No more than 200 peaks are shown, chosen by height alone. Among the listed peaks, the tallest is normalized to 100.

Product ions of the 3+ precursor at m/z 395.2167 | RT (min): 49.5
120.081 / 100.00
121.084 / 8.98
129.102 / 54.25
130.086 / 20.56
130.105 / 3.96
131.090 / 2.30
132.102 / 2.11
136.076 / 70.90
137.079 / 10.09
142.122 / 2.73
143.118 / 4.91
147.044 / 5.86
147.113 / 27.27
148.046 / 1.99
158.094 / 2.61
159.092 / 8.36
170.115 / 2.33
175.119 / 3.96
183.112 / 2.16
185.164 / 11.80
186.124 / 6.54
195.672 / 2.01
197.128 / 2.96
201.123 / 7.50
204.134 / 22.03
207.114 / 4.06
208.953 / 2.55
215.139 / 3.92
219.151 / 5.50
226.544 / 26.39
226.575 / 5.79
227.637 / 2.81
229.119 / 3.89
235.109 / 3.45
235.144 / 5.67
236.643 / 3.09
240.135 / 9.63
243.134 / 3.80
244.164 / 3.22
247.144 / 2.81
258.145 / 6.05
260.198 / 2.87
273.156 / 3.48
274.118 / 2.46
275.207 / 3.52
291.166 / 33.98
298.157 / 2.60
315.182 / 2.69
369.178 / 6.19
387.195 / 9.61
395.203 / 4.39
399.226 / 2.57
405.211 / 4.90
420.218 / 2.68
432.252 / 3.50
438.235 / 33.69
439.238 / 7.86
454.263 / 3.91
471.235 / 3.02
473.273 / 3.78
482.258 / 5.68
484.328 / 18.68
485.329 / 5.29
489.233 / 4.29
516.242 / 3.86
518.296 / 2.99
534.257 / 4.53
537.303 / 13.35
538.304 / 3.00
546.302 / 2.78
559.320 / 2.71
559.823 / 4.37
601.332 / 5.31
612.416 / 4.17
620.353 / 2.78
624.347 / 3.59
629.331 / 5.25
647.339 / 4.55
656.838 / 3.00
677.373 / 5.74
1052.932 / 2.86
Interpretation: EKEIFVFSGK - 99%
Monoisotopic mass: 1182.6285 Da | Precursor error: -0.2 ppm | Matched intensity: 56% | Backbone bonds with an ion: 6 of 9 | From protein: Probable tRNA sulfurtransferase (thiI, H9UAT2) | Precursor neutral mass: 1182.628 Da | Order not fixed by the main ion series: E1-K2, E3-F5
Assignments: 147.113 (y1) | 204.134 (y2) | 291.166 (y3) | 438.235 (y4) | 537.303 (y5) | 258.145 (b2) | 647.339 (b5) | 129.102 (y1-H2O) | 130.086 (y1-NH3) | 186.124 (y2-H2O) | 273.156 (y3-H2O) | 240.135 (b2-H2O) | 369.178 (b3-H2O) | 482.258 (b4-H2O) | 629.331 (b5-H2O) | 207.114 (FS-CO internal) | 215.139 (EI-CO internal) | 219.151 (FV-CO internal) | 235.109 (FS internal) | 243.134 (EI internal) | 247.144 (FV internal) | 518.296 (KEIF internal) | 120.081 (imm. F) | 121.084 (imm. F 13C) | 130.105 (y1-H2O 13C) | 131.090 (y1-NH3 13C) | 439.238 (y4 13C) | 538.304 (y5 13C)

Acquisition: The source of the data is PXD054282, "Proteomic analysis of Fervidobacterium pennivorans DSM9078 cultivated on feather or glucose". Taxon: Fervidobacterium pennivorans DSM 9078. Digestion protease: trypsin. Acquisition instrument: Orbitrap Exploris 480.